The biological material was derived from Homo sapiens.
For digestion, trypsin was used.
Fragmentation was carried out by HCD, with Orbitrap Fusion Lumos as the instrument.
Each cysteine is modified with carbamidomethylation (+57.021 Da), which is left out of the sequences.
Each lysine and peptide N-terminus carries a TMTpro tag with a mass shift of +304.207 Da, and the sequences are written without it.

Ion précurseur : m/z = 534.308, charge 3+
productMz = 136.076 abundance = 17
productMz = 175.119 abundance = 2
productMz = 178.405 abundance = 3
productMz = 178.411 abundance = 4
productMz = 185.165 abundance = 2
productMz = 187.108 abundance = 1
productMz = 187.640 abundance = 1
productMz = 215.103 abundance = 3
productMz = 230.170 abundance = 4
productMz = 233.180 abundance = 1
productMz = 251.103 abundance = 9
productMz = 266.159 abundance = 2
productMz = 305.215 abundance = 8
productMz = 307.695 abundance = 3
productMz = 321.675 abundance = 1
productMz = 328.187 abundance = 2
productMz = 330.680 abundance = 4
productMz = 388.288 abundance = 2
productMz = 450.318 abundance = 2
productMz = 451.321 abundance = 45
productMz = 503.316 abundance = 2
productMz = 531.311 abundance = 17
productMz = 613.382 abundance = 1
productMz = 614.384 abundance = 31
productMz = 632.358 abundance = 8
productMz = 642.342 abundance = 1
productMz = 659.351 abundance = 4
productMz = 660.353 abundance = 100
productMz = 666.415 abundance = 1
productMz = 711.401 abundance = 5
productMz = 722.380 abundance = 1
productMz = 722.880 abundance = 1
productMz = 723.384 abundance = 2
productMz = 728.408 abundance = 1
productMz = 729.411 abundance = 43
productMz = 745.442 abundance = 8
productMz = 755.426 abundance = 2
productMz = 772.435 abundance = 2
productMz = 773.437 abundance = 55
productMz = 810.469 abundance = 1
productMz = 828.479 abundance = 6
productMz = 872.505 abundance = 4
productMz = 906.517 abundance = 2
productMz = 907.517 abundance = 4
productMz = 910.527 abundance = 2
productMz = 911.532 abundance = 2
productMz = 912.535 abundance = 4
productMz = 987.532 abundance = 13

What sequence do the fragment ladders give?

Precursor record: m/z 534.308 | charge 3+ | neutral mass 1599.902 Da.

From a start of water plus a proton (19.018), the y ions read from the C-terminal end:
y1 451.321: +432.303 = K(+304.21)
y2 614.384: +163.063 = Y
y3 729.411: +115.027 = D
y4 828.479: +99.068 = V
Remainder from the last y ion to MH+: 772.43 = a stretch that the mass alone does not identify

The b series goes from the N-terminus, and its starting value is a proton (1.007):
b2 531.311: +530.304 = a gap that could be E + P, after taking off the terminal +304.21
b3 660.353: +129.042 = E
b4 773.437: +113.084 = L/I
b5 872.505: +99.068 = V
b6 987.532: +115.027 = D
Whole peptide (MH+, less water) minus the last b ion: 595.37 = a gap that could be K(+304.21) + Y

What the steps support is [gap 530.304]ELVDYK; they leave the rest open. Mass does not tell L from I, so L stands for either.

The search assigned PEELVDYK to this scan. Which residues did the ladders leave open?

530.304 = [TMTpro]-PE (calculated 530.303)
Total: 1599.901 Da calculated, 1599.902 Da from the precursor.

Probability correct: 0.99
Peak labels:
m/z 451.321: y1
m/z 614.384: y2
m/z 307.695: y2(2+)
m/z 729.411: y3
m/z 828.479: y4
m/z 531.311: b2
m/z 660.353: b3
m/z 773.437: b4
m/z 872.505: b5
m/z 987.532: b6
m/z 711.401: y3-H2O
m/z 810.469: y4-H2O
m/z 642.342: b3-H2O
m/z 755.426: b4-H2O
m/z 503.316: a2
m/z 632.358: a3
m/z 745.442: a4
m/z 187.108: internal VD-CO
m/z 215.103: internal VD
m/z 328.187: internal LVD
m/z 136.076: immonium Y
m/z 305.215: intact tag